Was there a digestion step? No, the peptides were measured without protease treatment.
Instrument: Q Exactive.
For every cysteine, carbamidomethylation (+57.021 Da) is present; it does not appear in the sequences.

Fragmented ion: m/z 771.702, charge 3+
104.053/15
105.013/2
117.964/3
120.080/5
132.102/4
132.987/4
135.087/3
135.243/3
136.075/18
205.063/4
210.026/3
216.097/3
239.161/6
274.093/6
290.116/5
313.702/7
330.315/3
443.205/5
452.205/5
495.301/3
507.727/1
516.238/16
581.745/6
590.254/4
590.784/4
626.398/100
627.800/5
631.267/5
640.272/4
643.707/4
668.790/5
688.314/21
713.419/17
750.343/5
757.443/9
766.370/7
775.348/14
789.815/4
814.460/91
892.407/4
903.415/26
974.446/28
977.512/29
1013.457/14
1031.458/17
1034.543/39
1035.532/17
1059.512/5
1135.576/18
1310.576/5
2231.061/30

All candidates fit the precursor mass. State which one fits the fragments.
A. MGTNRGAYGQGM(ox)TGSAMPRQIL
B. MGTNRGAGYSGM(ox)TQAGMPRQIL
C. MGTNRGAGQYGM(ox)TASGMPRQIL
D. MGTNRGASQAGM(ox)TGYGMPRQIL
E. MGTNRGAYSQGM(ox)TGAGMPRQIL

Candidate D, MGTNRGASQAGM(ox)TGYGMPRQIL. Series b and y, matched ions: 6 for A, 7 for B, 7 for C, 18 for D and 7 for E.

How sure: 99%
Matched peaks: 104.053 -> immonium M, 132.102 -> y1, 136.075 -> immonium Y, 205.063 -> internal-GM(ox), 216.097 -> internal-TN, 290.116 -> b3, 313.702 -> y5++, 443.205 -> b9-H2O++, 452.205 -> b9++, 495.301 -> internal-PRQI, 507.727 -> b11-NH3++, 516.238 -> b11++, 626.398 -> y5, 631.267 -> b13-H2O++, 640.272 -> b13++, 668.790 -> b14++, 688.314 -> b7, 757.443 -> y6, 775.348 -> b8, 814.460 -> y7, 903.415 -> b9, 974.446 -> b10, 977.512 -> y8, 1013.457 -> b11-H2O, 1031.458 -> b11, 1034.543 -> y9, 1135.576 -> y10